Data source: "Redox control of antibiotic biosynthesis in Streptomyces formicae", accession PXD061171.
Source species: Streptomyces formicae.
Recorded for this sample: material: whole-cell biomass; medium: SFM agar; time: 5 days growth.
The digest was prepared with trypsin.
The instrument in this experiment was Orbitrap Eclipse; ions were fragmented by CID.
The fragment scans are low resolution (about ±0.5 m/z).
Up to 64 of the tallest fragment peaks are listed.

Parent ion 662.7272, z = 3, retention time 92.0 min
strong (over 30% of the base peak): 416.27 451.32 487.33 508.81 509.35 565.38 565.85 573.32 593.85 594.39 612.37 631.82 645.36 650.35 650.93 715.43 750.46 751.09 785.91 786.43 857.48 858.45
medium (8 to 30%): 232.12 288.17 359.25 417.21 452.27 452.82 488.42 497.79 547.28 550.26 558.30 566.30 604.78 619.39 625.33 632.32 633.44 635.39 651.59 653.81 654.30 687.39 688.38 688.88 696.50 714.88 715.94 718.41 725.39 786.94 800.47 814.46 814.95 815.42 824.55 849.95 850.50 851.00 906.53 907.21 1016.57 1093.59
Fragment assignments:
416.27 → y4
786.43 → b15(2+)
593.85 → b11(2+)
857.48 → y9
565.38 → b10(2+)
508.81 → b9(2+)
750.46 → b14(2+)
487.33 → y5
650.35 → b12(2+)
417.21 → y4 13C
814.95 → b16(2+)
558.30 → y6
687.39 → y7
359.25 → y3
714.88 → b13(2+)
800.47 → y8
849.95 → b17(2+)
633.44 → b4
288.17 → y2
906.53 → b18(2+)
1016.57 → b9
488.42 → y5 13C
Proposed peptide: [+304.2071]-TGAVVGGGLLGLEAAGALR 0.90
Mods: a TMTpro tag on the N-terminus
Calculated monoisotopic mass: 1985.1594 Da
Intensity explained: 40%
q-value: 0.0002
Measured neutral mass: 1985.160 Da